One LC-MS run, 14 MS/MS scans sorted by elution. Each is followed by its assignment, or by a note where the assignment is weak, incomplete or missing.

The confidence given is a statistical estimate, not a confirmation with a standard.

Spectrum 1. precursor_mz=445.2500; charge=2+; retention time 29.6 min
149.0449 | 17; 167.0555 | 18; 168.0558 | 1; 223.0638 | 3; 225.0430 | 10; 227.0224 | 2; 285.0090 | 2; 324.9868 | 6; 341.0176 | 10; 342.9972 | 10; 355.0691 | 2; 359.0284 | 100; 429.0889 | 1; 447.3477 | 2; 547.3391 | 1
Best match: INDKLMR
ID confidence: tentative, 60%
Next best: anything else (tentative, 40%)
Observed mass: 888.485 Da
Fragment assignments:
- y4, 547.3391

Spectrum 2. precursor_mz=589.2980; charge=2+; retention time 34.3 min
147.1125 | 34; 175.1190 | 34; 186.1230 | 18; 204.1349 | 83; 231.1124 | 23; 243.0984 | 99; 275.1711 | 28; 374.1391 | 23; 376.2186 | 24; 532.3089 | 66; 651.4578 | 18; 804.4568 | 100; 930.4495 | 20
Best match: [+42.0106]-AEMGSKGVTAGK
ID confidence: confident, 99%
PTMs: acetylation on the N-terminus; Cleavages seen: 7 of 11; Protein match: Myc box-dependent-interacting protein 1 (BIN1, A0A3Q2KPL5); Observed mass: 1176.581 Da; Stretches of unproven order: A1-E2, G4-K6, G7-V8
Fragment assignments:
- y1 +K, 147.1125
- y2 +G, 204.1349
- y3 +A, 275.1711
- y4 +T, 376.2186
- y6 +GV, 532.3089
- y9 +GSK, 804.4568
- b2 +[+42.0106]-AE, 243.0984
- b3 +M, 374.1391
- y2-H2O, 186.1230

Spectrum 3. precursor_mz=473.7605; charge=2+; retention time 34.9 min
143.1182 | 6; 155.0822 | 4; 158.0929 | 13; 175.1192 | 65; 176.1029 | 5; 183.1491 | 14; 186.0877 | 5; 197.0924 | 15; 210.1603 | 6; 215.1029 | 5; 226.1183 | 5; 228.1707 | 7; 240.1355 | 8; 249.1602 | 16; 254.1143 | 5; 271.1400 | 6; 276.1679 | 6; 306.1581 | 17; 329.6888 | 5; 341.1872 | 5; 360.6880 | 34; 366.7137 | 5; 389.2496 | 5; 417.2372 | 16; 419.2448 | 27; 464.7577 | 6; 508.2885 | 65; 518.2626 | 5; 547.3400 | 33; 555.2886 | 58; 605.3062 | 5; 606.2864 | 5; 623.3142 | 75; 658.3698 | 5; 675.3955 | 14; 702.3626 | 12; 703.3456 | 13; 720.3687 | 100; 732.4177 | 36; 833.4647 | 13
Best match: [+42.0106]-ATGQKLMR
ID confidence: confident, 99%
PTMs: acetylation on the N-terminus; Cleavages seen: 7 of 7; Protein match: Quinone oxidoreductase (CRYZ, F6WB51); Observed mass: 945.506 Da; Stretches of unproven order: none
Fragment assignments:
- y1 +R, 175.1192
- y2 +M, 306.1581
- y3 +L, 419.2448
- y4 +K, 547.3400
- y5 +Q, 675.3955
- y6 +G, 732.4177
- y6++, 366.7137
- y7 +T, 833.4647
- y7++, 417.2372
- b2 +[+42.0106]-AT, 215.1029
- y1-NH3, 158.0929
- y5-NH3, 658.3698
- y5-NH3++, 329.6888
- b2-H2O, 197.0924
- b3-H2O, 254.1143
- parent-H2O++, 464.7577

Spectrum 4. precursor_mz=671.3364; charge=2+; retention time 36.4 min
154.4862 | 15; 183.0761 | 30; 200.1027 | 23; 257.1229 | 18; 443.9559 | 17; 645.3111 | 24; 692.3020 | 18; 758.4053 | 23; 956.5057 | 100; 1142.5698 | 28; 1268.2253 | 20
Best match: AQGEPTLGQESPK
ID confidence: fairly confident, 90%
PTMs: none; Cleavages seen: 4 of 12; Protein match: Protein transport protein Sec31A (SEC31A, F6Q3I9); Observed mass: 1340.658 Da; Stretches of unproven order: A1-Q2, P5-T6, L7-K13
Fragment assignments:
- y7, 758.4053
- y9 +PT, 956.5057
- y11 +GE, 1142.5698
- b2 +AQ, 200.1027
- b3 +G, 257.1229
- b2-NH3, 183.0761

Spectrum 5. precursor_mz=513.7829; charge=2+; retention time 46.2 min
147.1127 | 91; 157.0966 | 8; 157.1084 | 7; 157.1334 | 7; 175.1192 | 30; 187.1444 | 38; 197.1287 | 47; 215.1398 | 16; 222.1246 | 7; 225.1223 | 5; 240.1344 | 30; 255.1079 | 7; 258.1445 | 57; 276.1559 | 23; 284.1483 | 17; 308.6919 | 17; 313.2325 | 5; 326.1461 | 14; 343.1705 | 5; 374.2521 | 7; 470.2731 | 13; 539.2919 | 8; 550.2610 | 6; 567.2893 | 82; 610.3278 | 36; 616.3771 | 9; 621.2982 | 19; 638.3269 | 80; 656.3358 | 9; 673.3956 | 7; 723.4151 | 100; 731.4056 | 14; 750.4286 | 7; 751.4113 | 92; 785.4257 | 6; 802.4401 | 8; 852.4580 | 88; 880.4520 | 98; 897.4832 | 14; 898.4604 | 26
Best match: [-17.0265]-QLADRALEK
ID confidence: confident, 99%
PTMs: cyclisation to pyroglutamate on the N-terminus; Cleavages seen: 7 of 8; Protein match: Histidine-rich glycoprotein (hrg, A0A915VF08); Observed mass: 1025.551 Da; Stretches of unproven order: Q1-L2
Fragment assignments:
- y1 +K, 147.1127
- y2 +E, 276.1559
- y5 +RAL, 616.3771
- y5++, 308.6919
- y6 +D, 731.4056
- y7 +A, 802.4401
- b2 +[-17.0265]-QL, 225.1223
- b5 +ADR, 567.2893
- b5++, 284.1483
- b6 +A, 638.3269
- b7 +L, 751.4113
- b8 +E, 880.4520
- y2-H2O, 258.1445
- b5-NH3, 550.2610
- b6-NH3, 621.2982
- a2, 197.1287
- a5, 539.2919
- a6, 610.3278
- a7, 723.4151
- a8, 852.4580
- ADR internal, 343.1705
- RALE internal, 470.2731

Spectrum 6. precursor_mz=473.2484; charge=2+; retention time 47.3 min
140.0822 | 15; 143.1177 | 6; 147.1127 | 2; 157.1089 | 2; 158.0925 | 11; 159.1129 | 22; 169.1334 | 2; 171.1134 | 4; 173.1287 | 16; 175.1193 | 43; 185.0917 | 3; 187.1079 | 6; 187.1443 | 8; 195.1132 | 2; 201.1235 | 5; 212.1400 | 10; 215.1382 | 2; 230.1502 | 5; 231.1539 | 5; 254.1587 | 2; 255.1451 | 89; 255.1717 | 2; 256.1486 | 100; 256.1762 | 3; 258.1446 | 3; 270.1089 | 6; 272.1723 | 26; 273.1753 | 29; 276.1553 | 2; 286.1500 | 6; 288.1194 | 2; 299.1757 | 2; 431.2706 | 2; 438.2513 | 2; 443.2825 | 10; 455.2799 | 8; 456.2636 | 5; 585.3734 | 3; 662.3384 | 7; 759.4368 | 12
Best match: [+42.0106]-AAVDATVEK
ID confidence: fairly confident, 90%
PTMs: acetylation on the N-terminus; Cleavages seen: 4 of 8; Observed mass: 944.482 Da; Stretches of unproven order: A1-A2, D4-V7
Fragment assignments:
- y1 +K, 147.1127
- y2 +E, 276.1553
- y6, 662.3384
- b2 +[+42.0106]-AA, 185.0917
- y2-H2O, 258.1446

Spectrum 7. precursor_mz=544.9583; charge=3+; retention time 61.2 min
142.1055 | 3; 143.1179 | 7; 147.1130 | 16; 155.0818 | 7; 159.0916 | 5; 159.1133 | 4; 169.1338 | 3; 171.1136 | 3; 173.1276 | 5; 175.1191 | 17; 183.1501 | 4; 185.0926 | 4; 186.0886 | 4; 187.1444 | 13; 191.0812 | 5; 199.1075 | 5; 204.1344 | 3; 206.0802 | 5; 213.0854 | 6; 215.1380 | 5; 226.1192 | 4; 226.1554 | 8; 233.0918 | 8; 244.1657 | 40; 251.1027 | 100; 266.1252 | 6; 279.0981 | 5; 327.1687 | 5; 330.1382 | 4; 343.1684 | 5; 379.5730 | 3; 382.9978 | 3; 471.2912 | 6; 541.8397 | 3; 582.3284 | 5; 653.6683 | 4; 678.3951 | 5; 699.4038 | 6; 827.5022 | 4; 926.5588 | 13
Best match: DYSGQGVVKLDVQPK
ID confidence: confident, 99%
PTMs: none; Cleavages seen: 8 of 14; Protein match: WD repeat-containing protein 1 (WDR1, F6Z8W0); Observed mass: 1631.853 Da; Stretches of unproven order: D1-Y2, S3-Q5, G6-V7, L10-D11, V12-Q13
Fragment assignments:
- y1 +K, 147.1130
- y2 +P, 244.1657
- y4 +VQ, 471.2912
- y6 +LD, 699.4038
- y7 +K, 827.5022
- y8 +V, 926.5588
- y10++ +GV, 541.8397
- b2 +DY, 279.0981
- y2-H2O, 226.1554
- a2, 251.1027
- GQ internal, 186.0886
- QP internal, 226.1192
- SGQG internal, 330.1382

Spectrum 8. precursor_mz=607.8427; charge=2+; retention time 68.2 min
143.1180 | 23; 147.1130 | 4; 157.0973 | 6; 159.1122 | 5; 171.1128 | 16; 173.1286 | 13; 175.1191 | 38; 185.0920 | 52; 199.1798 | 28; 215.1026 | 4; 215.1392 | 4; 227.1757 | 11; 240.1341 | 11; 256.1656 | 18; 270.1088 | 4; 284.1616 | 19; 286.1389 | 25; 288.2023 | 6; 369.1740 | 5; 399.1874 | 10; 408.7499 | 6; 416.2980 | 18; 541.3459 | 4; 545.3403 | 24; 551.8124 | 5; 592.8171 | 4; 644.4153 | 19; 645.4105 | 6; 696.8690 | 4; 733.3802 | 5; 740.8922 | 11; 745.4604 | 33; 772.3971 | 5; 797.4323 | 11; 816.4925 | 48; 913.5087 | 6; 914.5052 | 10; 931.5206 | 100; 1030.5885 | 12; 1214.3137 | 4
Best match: [+42.0106]-AAVDATVEKLR
ID confidence: confident, 99%
PTMs: acetylation on the N-terminus; Cleavages seen: 9 of 10; Observed mass: 1213.671 Da; Stretches of unproven order: A1-A2
Fragment assignments:
- y1 +R, 175.1191
- y2 +L, 288.2023
- y3 +K, 416.2980
- y4 +E, 545.3403
- y5 +V, 644.4153
- y6 +T, 745.4604
- y7 +A, 816.4925
- y7++, 408.7499
- y8 +D, 931.5206
- y9 +V, 1030.5885
- b2 +[+42.0106]-AA, 185.0920
- b3 +V, 284.1616
- b4 +D, 399.1874
- y8-H2O, 913.5087
- a2, 157.0973
- a3, 256.1656
- AV-CO internal, 143.1180
- AV internal, 171.1128
- VD internal, 215.1026
- AVD internal, 286.1389

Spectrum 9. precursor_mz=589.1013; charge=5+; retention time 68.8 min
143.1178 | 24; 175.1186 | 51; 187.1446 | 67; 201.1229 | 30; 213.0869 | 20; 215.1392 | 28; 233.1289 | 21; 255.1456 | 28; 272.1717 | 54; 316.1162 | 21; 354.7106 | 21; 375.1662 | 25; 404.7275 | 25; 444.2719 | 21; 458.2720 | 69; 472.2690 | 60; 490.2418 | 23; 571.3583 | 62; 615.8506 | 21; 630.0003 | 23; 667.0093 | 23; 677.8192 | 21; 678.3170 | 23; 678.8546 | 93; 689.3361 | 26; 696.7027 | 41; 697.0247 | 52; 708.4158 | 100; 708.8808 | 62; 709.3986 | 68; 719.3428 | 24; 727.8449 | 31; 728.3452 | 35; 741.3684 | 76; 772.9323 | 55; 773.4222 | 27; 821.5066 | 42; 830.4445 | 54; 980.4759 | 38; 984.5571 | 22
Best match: QATKTMQAHPYNTLGGSGNYLHLSVPR
ID confidence: fairly confident, 90%
PTMs: none; Cleavages seen: 8 of 26; Protein match: Complement C3 (C3, A0A9L0RG95); Observed mass: 2940.470 Da; Stretches of unproven order: Q1-L14, G15-N19, S24-V25
Fragment assignments:
- y1 +R, 175.1186
- y2 +P, 272.1717
- y4 +SV, 458.2720
- y5 +L, 571.3583
- y6 +H, 708.4158
- y6++, 354.7106
- y7 +L, 821.5066
- y8 +Y, 984.5571
- y13++, 678.8546
- y2-NH3, 255.1456
- b9-H2O++, 490.2418
- b12-NH3++, 677.8192
- b13-H2O++, 727.8449
- b13-NH3++, 728.3452
- TL-CO internal, 187.1446
- LS internal, 201.1229
- TL internal, 215.1392
- PYN internal, 375.1662
- b12-NH3++ isotope, 678.3170

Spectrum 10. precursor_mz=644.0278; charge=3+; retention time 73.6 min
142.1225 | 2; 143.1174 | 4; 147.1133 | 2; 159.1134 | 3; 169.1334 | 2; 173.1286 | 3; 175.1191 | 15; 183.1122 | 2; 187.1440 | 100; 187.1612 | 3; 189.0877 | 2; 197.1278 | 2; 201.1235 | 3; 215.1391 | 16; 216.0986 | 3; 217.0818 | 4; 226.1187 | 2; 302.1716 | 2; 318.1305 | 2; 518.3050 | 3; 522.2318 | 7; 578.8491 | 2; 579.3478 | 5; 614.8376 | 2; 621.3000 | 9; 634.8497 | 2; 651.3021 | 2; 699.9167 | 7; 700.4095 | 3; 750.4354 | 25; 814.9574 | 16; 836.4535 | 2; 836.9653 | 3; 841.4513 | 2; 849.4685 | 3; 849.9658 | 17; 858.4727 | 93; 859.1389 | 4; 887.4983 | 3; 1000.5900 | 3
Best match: TLSETIERLQQLKQSR
ID confidence: confident, 99%
PTMs: none; Cleavages seen: 9 of 15; Protein match: threonine--tRNA ligase (TARS1, A0A9L0SZP2); Observed mass: 1929.062 Da; Stretches of unproven order: T1-L2, I6-E7, Q10-L12, K13-S15
Fragment assignments:
- y1 +R, 175.1191
- y4 +KQS, 518.3050
- y7 +QQL, 887.4983
- y8 +L, 1000.5900
- y9++ +R, 578.8491
- y11++ +IE, 699.9167
- y12++ +T, 750.4354
- y13++ +E, 814.9574
- y14++ +S, 858.4727
- b2 +TL, 215.1391
- b3 +S, 302.1716
- y14-H2O++, 849.4685
- y14-NH3++, 849.9658
- b2-H2O, 197.1278
- a2, 187.1440
- LS-CO internal, 173.1286
- LS-H2O internal, 183.1122
- SE-CO internal, 189.0877
- LS internal, 201.1235
- QS internal, 216.0986
- SE internal, 217.0818
- SET internal, 318.1305

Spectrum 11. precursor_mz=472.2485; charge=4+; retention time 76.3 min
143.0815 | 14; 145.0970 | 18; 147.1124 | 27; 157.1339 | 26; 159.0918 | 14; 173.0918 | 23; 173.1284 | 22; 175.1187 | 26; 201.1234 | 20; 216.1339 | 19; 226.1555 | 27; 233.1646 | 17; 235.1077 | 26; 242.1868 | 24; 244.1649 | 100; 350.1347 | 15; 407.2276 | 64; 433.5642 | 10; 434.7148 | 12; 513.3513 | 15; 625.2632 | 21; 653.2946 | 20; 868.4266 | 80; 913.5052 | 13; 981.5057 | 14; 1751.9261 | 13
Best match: AALKTASDFISKMDYPK
ID confidence: fairly confident, 90%
PTMs: none; Cleavages seen: 7 of 16; Protein match: Gelsolin (GSN, Q28372); Observed mass: 1884.965 Da; Stretches of unproven order: L3-F9, S11-K12, M13-D14
Fragment assignments:
- y1 +K, 147.1124
- y2 +P, 244.1649
- y3 +Y, 407.2276
- y5 +MD, 653.2946
- y7 +SK, 868.4266
- y7++, 434.7148
- y8 +I, 981.5057
- b2 +AA, 143.0815
- y2-H2O, 226.1555
- TA-CO internal, 145.0970
- TA internal, 173.0918
- IS-CO internal, 173.1284
- IS internal, 201.1234
- SK internal, 216.1339
- LK internal, 242.1868
- SDF internal, 350.1347

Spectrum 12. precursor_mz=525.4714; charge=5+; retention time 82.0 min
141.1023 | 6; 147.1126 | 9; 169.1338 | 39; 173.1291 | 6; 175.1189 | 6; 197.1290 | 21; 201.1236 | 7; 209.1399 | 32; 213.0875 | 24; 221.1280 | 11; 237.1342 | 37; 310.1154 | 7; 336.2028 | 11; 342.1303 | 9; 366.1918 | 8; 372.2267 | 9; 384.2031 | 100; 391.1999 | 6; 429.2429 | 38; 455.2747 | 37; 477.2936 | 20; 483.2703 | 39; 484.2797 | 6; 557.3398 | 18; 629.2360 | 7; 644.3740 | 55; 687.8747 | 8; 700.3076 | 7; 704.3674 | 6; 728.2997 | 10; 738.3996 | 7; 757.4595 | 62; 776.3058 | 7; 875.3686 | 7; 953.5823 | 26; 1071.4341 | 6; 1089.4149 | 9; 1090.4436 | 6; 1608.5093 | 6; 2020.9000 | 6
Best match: FVHVPDTFDGHFDGVPVISKGPQK
ID confidence: fairly confident, 90%
PTMs: none; Cleavages seen: 9 of 23; Protein match: Inter-alpha-trypsin inhibitor heavy chain 2 (ITIH2, F7DAF6); Observed mass: 2622.321 Da; Stretches of unproven order: F1-H3, P5-V15, P16-V17, P22-Q23
Fragment assignments:
- y1 +K, 147.1126
- y3 +PQ, 372.2267
- y4 +G, 429.2429
- y5 +K, 557.3398
- y6 +S, 644.3740
- y7 +I, 757.4595
- y9 +PV, 953.5823
- y9++, 477.2936
- b3 +FVH, 384.2031
- b4 +V, 483.2703
- b3-H2O, 366.1918
- a4, 455.2747
- VP-CO internal, 169.1338
- IS-CO internal, 173.1291
- VP internal, 197.1290
- IS internal, 201.1236
- VH-CO internal, 209.1399
- PD internal, 213.0875
- VH internal, 237.1342
- DGH internal, 310.1154
- VHV internal, 336.2028

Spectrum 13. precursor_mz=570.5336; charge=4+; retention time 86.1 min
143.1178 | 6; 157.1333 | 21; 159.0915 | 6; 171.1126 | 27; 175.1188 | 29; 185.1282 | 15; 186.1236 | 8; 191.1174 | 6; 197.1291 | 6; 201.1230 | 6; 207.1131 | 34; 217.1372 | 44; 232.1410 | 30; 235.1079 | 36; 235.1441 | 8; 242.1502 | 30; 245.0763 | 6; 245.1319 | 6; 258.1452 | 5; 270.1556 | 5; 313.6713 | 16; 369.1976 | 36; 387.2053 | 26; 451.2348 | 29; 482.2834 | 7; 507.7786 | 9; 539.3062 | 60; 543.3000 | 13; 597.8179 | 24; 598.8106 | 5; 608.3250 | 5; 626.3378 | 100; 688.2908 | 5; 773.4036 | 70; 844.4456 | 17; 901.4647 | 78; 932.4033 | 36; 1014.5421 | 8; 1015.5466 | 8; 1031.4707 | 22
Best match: MLGKEEDEVYALGAFSGLHGR
ID confidence: confident, 99%
PTMs: none; Cleavages seen: 14 of 20; Protein match: Vanin 2 (VNN1, A0A5F5Q314); Observed mass: 2278.105 Da; Stretches of unproven order: M1-L2, G3-E8
Fragment assignments:
- y1 +R, 175.1188
- y2 +G, 232.1410
- y3 +H, 369.1976
- y4 +L, 482.2834
- y5 +G, 539.3062
- y5++, 270.1556
- y6 +S, 626.3378
- y6++, 313.6713
- y7 +F, 773.4036
- y7++, 387.2053
- y8 +A, 844.4456
- y9 +G, 901.4647
- y9++, 451.2348
- y10 +L, 1014.5421
- y10++, 507.7786
- y11++ +A, 543.3000
- b2 +ML, 245.1319
- b8, 932.4033
- b9 +V, 1031.4707
- y6-H2O, 608.3250
- b4-NH3++, 207.1131
- a2, 217.1372
- LG-CO internal, 143.1178
- AL-CO internal, 157.1333
- LG internal, 171.1126
- AL internal, 185.1282
- GK internal, 186.1236
- YA internal, 235.1079
- ALG internal, 242.1502
- ED internal, 245.0763
- KE internal, 258.1452
- y10 isotope, 1015.5466

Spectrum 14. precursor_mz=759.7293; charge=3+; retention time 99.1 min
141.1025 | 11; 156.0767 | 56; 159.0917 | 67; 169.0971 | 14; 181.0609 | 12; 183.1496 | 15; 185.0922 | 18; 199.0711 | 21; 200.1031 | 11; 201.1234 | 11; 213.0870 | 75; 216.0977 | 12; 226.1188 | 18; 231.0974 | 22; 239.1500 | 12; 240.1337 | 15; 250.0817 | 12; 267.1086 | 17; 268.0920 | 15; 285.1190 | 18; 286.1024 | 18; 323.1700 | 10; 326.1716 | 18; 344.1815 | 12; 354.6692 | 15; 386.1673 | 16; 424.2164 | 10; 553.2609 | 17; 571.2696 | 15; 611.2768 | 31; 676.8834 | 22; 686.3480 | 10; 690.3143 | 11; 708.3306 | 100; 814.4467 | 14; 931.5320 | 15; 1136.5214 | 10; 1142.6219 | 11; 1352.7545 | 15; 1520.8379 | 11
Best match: [+42.0106]-SSSQPDIPAPLTNLKFQYTK
ID confidence: fairly confident, 90%
PTMs: acetylation on the N-terminus; Cleavages seen: 5 of 19; Protein match: aldehyde dehydrogenase (NAD(+)) (ALDH1A1, A0A3Q2HFL4); Observed mass: 2276.166 Da; Stretches of unproven order: S1-I7, P8-A9, P10-L11, T12-L14, F16-K20
Fragment assignments:
- y5, 686.3480
- y6 +K, 814.4467
- y9 +TNL, 1142.6219
- y11 +PL, 1352.7545
- y11++, 676.8834
- y13 +PA, 1520.8379
- b2-H2O, 199.0711
- b3-H2O, 286.1024

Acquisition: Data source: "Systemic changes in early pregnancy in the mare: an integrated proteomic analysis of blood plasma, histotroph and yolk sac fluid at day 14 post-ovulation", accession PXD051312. Origin (species): Equus caballus. Cleavage enzyme: trypsin. Fragmentation used: HCD.